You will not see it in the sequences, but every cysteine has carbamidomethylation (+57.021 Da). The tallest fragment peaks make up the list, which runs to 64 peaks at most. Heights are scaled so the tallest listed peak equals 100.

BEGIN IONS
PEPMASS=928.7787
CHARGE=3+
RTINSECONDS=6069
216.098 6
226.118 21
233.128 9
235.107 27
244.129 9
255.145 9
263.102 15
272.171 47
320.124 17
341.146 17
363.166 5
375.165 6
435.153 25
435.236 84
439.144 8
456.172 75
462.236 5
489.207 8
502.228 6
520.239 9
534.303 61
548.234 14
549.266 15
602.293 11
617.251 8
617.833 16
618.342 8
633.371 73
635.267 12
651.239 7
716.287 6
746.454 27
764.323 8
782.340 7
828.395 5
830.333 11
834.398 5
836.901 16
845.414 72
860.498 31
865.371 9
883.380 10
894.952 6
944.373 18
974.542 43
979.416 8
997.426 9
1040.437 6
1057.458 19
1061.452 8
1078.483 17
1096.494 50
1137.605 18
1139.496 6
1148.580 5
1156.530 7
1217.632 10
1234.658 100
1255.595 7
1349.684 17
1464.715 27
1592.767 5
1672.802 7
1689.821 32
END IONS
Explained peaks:
272.171,y2 +PR
435.236,y3 +Y
534.303,y4 +V
633.371,y5 +V
746.454,y6 +L
860.498,y7 +N
974.542,y8 +N
1137.605,y9 +Y
1234.658,y10 +P
617.833,y10 2+
263.102,b2 +DF
320.124,b3 +G
435.153,b4 +D
548.234,b5 +L
635.267,b6 +S
782.340,b7 +F
883.380,b8 +T
997.426,b9 +N
1096.494,b10 +V
255.145,y2-NH3
1217.632,y10-NH3
617.251,b6-H2O
764.323,b7-H2O
865.371,b8-H2O
979.416,b9-H2O
1078.483,b10-H2O
235.107,a2
520.239,a5
216.098,internal TN
226.118,internal PQ
341.146,internal PQD
363.166,internal FTN
375.165,internal NPY
462.236,internal FTNV
489.207,internal NPYN
602.293,internal PYNNL
Matches:
1) DFGDLSFTNVPQDNPYNNLVVYPR (99%)
Elemental formula: C126H182N32O40
Precursor error: -1.7 ppm
Matched intensity: 67%
From protein: Arginase (Arg2, Q8R1Q7)
Order not shown by the fragments: D1-F2, P11-N14, P23-R24

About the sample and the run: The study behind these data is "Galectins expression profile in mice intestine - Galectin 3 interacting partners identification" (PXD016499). The origin of the sample is Mus musculus. Recorded for this sample: strain: C57BL/6; material: jejunum enterocytes. Protease: trypsin. Precursors were fragmented using HCD.